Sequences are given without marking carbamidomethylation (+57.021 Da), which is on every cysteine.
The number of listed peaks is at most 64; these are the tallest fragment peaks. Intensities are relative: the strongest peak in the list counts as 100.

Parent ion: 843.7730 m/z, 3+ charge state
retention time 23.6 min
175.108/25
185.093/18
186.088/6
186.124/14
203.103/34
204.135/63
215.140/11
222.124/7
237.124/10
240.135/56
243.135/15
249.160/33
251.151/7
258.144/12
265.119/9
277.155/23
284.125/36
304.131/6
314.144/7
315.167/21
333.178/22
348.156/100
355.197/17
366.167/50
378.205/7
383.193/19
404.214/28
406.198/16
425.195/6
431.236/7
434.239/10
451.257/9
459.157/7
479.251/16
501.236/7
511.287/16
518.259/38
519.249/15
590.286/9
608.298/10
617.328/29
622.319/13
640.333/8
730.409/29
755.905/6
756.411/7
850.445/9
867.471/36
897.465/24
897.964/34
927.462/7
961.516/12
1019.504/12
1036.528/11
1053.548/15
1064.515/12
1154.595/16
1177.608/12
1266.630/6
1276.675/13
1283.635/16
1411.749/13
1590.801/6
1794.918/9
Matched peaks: 204.14 [y2 +GK] | 333.18 [y3 +E] | 404.21 [y4 +A] | 518.26 [y5 +N] | 617.33 [y6 +V] | 730.41 [y7 +L] | 867.47 [y8 +H] | 434.24 [y8(2+)] | 1053.55 [y9 +W] | 1154.60 [y10 +T] | 1283.64 [y11 +E] | 1411.75 [y12 +K] | 755.91 [y13(2+) +V] | 897.47 [y16(2+) +PAD] | 961.52 [y17(2+) +K] | 203.10 [b2 +TT] | 366.17 [b3 +Y] | 479.25 [b4 +L] | 608.30 [b5 +E] | 1019.50 [b9] | 186.12 [y2-H2O] | 315.17 [y3-H2O] | 501.24 [y5-NH3] | 850.45 [y8-NH3] | 1036.53 [y9-NH3] | 185.09 [b2-H2O] | 348.16 [b3-H2O] | 590.29 [b5-H2O] | 175.11 [a2] | 451.26 [a4] | 186.09 [internal-NA] | 215.14 [internal-LE-CO] | 237.12 [internal-TY-CO] | 240.14 [internal-EK-H2O] | 243.14 [internal-LE] | 249.16 [internal-YL-CO] | 251.15 [internal-HL] | 258.14 [internal-EK] | 265.12 [internal-TY] | 277.16 [internal-YL] | 284.13 [internal-PAD] | 355.20 [internal-EKP] | 378.21 [internal-TYL] | 383.19 [internal-PADV] | 406.20 [internal-YLE] | 425.20 [internal-TWH] | 511.29 [internal-PADVK] | 640.33 [internal-PADVKE] | 756.41 [y13(2+)+i] | 897.96 [y16(2+)+i]
Candidate: TTYLEKPADVKETWHLVNAEGK (almost certain, 99%)
Modifications: none; Elemental formula: C114H177N29O36; Theoretical neutral mass: 2528.2911 Da; Intensity explained: 89%; Bonds covered: 17 of 21; Source protein: Large ribosomal subunit protein uL13 (rplM, A0A0K2GC42); Residues: 2-23; Protein's organism: Nitrospira moscoviensis; Measured neutral mass: 2528.297 Da

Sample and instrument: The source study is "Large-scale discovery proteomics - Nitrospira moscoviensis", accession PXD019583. Taxonomy: Nitrospira moscoviensis. The sample: strain: M-1; genome: NZ_CP011801.1; material: cells; medium: NOB mineral salts medium with nitrite; setting: membrane bioreactor, steady state; extract: membrane protein fraction (DDM solubilised). The digestion used trypsin. The mass spectrometer was Q Exactive.